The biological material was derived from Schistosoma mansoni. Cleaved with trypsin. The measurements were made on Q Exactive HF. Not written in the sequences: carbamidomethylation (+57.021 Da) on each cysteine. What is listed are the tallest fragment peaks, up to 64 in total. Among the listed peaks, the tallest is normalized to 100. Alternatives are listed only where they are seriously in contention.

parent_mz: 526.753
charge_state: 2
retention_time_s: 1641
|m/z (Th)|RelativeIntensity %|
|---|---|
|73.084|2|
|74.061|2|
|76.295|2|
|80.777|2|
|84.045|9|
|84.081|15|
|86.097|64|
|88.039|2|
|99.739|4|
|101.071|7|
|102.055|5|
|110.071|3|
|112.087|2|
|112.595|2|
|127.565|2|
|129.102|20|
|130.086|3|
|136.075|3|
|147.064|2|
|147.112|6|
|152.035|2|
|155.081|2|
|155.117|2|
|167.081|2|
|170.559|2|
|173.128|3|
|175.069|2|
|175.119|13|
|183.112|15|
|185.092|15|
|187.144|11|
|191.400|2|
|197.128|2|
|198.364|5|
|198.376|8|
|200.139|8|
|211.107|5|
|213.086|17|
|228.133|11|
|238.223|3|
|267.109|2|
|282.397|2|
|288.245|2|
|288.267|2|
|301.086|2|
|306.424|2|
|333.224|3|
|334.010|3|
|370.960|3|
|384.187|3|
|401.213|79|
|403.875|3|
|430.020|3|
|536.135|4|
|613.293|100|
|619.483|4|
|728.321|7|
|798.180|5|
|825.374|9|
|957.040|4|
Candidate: LNPDPDPER, probability 0.99
Chemical formula: C44H69N13O17 | Calculated mass: 1051.4934 Da | Matched intensity: 66% | Protein's organism: Schistosoma mansoni | Precursor neutral mass: 1051.491 Da | Stretches of unproven order: L1-N2, P5-D6, P7-E8
Ion assignments: y1 +R = 175.119; y3 +PE = 401.213; y5 +PD = 613.293; y6 +D = 728.321; y7 +P = 825.374; b2 +LN = 228.133; y3-NH3 = 384.187; b2-NH3 = 211.107; a2 = 200.139; internal PD-CO = 185.092; internal PD = 213.086; E-H2O immonium = 84.045; L/I immonium = 86.097; D immonium = 88.039; E immonium = 102.055; R-NH3 immonium = 112.087